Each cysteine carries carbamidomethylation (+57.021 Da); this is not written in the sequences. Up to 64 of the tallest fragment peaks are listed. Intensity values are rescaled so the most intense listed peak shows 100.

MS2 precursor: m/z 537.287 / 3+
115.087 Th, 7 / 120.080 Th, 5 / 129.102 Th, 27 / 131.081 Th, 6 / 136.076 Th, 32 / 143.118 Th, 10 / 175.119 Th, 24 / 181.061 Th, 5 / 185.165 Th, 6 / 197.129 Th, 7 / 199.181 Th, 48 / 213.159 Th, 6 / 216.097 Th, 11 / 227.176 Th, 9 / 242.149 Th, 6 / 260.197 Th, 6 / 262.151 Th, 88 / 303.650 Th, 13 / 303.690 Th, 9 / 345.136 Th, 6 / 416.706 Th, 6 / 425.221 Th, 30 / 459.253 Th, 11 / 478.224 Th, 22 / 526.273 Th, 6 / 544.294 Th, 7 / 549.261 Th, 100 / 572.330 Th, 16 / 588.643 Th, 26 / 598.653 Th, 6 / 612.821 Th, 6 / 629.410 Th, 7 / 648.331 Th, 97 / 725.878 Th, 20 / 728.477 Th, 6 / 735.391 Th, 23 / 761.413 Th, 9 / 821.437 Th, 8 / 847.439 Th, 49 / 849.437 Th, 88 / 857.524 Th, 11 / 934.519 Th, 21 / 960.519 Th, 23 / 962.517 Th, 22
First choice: K(carb)RPFYNIVATDSR
Confidence: 85%
Competing matches: none found
Mods: carbamylation on K1
Chemical formula: C71H112N22O21
Theoretical neutral mass: 1608.8372 Da
Intensity explained: 63%
Order not shown by the fragments: K1-F4, T10-D11
Fragment annotation:
115.087 Th, 7 (unknown) / 120.080 Th, 5 (F immonium) / 129.102 Th, 27 (unknown) / 131.081 Th, 6 (unknown) / 136.076 Th, 32 (Y immonium) / 143.118 Th, 10 (unknown) / 175.119 Th, 24 (y1) / 181.061 Th, 5 (unknown) / 185.165 Th, 6 (internal-IV-CO) / 197.129 Th, 7 (unknown) / 199.181 Th, 48 (unknown) / 213.159 Th, 6 (internal-IV) / 216.097 Th, 11 (unknown) / 227.176 Th, 9 (unknown) / 242.149 Th, 6 (unknown) / 260.197 Th, 6 (unknown) / 262.151 Th, 88 (y2) / 303.650 Th, 13 (unknown) / 303.690 Th, 9 (unknown) / 345.136 Th, 6 (unknown) / 416.706 Th, 6 (b6-NH3(2+)) / 425.221 Th, 30 (b6(2+)) / 459.253 Th, 11 (unknown) / 478.224 Th, 22 (y4) / 526.273 Th, 6 (unknown) / 544.294 Th, 7 (unknown) / 549.261 Th, 100 (y5) / 572.330 Th, 16 (b4) / 588.643 Th, 26 (unknown) / 598.653 Th, 6 (unknown) / 612.821 Th, 6 (unknown) / 629.410 Th, 7 (unknown) / 648.331 Th, 97 (y6) / 725.878 Th, 20 (unknown) / 728.477 Th, 6 (unknown) / 735.391 Th, 23 (b5) / 761.413 Th, 9 (y7) / 821.437 Th, 8 (a6) / 847.439 Th, 49 (unknown) / 849.437 Th, 88 (b6) / 857.524 Th, 11 (unknown) / 934.519 Th, 21 (a7) / 960.519 Th, 23 (unknown) / 962.517 Th, 22 (b7)

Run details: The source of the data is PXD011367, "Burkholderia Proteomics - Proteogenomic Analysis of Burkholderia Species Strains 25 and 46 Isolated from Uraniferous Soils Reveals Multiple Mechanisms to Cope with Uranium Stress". organism=Burkholderia sp. H5.7(2011). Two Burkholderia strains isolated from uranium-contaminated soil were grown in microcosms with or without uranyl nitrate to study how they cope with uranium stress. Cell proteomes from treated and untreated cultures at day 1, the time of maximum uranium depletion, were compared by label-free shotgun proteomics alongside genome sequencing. The protease here was trypsin. Spectrometer: Q Exactive.